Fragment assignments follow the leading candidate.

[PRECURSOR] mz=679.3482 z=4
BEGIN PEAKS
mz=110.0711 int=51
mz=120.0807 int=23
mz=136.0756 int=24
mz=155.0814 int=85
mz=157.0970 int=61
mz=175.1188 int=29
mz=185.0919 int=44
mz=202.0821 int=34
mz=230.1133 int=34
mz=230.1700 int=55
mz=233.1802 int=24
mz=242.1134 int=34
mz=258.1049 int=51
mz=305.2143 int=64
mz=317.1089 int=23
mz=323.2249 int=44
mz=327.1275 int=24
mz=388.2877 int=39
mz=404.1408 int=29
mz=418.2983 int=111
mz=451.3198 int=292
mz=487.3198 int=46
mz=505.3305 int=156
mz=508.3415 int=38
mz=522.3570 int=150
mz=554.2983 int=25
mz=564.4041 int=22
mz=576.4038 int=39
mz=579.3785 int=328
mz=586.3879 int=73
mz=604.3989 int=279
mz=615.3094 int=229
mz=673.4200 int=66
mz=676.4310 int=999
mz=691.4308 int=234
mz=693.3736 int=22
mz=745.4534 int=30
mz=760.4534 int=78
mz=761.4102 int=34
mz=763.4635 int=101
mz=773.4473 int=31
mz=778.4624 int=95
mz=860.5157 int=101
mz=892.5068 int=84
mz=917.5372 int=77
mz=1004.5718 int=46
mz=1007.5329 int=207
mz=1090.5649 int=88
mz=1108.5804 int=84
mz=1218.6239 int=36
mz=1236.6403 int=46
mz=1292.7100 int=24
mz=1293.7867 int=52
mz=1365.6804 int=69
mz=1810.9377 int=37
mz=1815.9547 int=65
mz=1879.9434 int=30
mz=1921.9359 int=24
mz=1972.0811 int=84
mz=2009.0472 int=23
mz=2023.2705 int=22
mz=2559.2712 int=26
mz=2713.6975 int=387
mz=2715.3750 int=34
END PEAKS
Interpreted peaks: [(155.08, "internal GP"), (157.10, "internal PS-CO"), (185.09, "internal PS"), (202.08, "internal SN"), (230.11, "internal TQ"), (242.11, "internal SGP"), (305.21, "whole tag"), (317.11, "internal SND"), (404.14, "internal SSND"), (418.30, "b1"), (451.32, "y1"), (487.32, "b2-H2O"), (505.33, "b2"), (522.36, "y2"), (576.40, "a3"), (579.38, "y3"), (586.39, "b3-H2O"), (604.40, "b3"), (673.42, "b4-H2O"), (676.43, "y4"), (691.43, "b4"), (745.45, "y5-H2O"), (760.45, "b5-H2O"), (763.46, "y5"), (778.46, "b5"), (860.52, "y6"), (892.51, "b6"), (917.54, "y7"), (1004.57, "y8"), (1007.53, "b7"), (1090.56, "b8-H2O"), (1108.58, "b8"), (1218.62, "b9-H2O"), (1236.64, "b9"), (1365.68, "b10")]
Putative peptide: [+304.2071]-LSVSSNDTQESGNSSGPSPGAK[+304.2071] [99%]
Mods: a TMTpro tag on the N-terminus and a TMTpro tag on K22
Molecular formula: C99[13C]14H186N28[15N]4O44
Precursor error: -0.5 ppm
Explained intensity: 73%
Cleavages seen: 18 of 21
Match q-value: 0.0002
Neutral mass: 2713.364 Da
Order taken from the database: S11-S14

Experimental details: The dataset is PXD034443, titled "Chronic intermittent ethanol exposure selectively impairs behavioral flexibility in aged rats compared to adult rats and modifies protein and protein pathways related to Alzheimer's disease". The sample under study is from Rattus norvegicus. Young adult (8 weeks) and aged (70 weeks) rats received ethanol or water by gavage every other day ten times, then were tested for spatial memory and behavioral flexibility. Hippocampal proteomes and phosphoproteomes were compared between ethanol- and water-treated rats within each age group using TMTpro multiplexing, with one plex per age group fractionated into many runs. Sample conditions: material: hippocampus; time: young adult (8 weeks old at start); tmt mix: ethanol gavage and water gavage rats; fraction: 24. Proteins were proteolysed with trypsin. These spectra were measured on Q Exactive HF.